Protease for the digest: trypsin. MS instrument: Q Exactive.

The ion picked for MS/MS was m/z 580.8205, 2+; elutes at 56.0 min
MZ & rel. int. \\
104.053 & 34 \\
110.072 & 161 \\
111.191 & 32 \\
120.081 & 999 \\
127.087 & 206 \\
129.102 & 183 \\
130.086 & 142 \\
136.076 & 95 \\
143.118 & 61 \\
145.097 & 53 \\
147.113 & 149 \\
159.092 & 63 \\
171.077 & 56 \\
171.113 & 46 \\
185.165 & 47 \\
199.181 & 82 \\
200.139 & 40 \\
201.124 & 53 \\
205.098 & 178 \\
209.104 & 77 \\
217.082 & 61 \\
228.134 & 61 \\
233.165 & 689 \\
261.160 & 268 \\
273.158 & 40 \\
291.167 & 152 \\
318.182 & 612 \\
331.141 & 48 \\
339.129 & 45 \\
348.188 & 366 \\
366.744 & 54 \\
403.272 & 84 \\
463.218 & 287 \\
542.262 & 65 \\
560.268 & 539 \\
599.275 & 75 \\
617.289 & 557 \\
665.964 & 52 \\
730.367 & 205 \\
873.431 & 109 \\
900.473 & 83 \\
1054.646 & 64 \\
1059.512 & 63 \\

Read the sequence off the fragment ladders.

With m/z 580.8205 and charge 2+, the precursor has a neutral mass of 1159.626 Da.

y ladder (C-terminus first), start = water + proton (19.018):
y1 147.113: +128.095 = K
y3 291.167: +144.054 = a mass that would fit G + S
y4 348.188: +57.021 = G
y5 463.218: +115.030 = tentatively D
y6 560.268: +97.050 = P
y7 617.289: +57.021 = G
y8 730.367: +113.078 = L/I
y10 900.473: +170.106 = a mass that would fit A + V, or G + L/I
Taking the last y ion from MH+ leaves 260.16 = a mass that would fit F + L/I

b series | from N-terminus | start H+ (1.007):
b2 261.160: +260.153 = a mass that would fit F + L/I
b3 318.182: +57.022 = G

The complement of y 730.367 lies 113.09 from b 318.182: L/I

From these steps alone: <gap 260.153>GLLGP<gap 115.030>G<gap 144.054>K. Each L may be isoleucine.

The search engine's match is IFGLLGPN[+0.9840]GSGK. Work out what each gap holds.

IF accounts for the 260.153 gap (calc. 260.152).
N[+0.9840] accounts for the 115.030 gap (calc. 115.027).
SG accounts for the 144.054 gap (calc. 144.053).
Calculated mass 1159.624 Da; observed 1159.626 Da.

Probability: 0.99
Peak annotations: 120.081 Imm-F, 129.102 y1-H2O, 130.086 y1-NH3, 143.118 int. GL-CO, 147.113 y1, 171.113 int. GL, 205.098 int. FG, 233.165 a2, 261.160 b2, 273.158 y3-H2O, 291.167 y3, 318.182 b3, 348.188 y4, 463.218 y5, 542.262 y6-H2O, 560.268 y6, 599.275 y7-H2O, 617.289 y7, 730.367 y8, 900.473 y10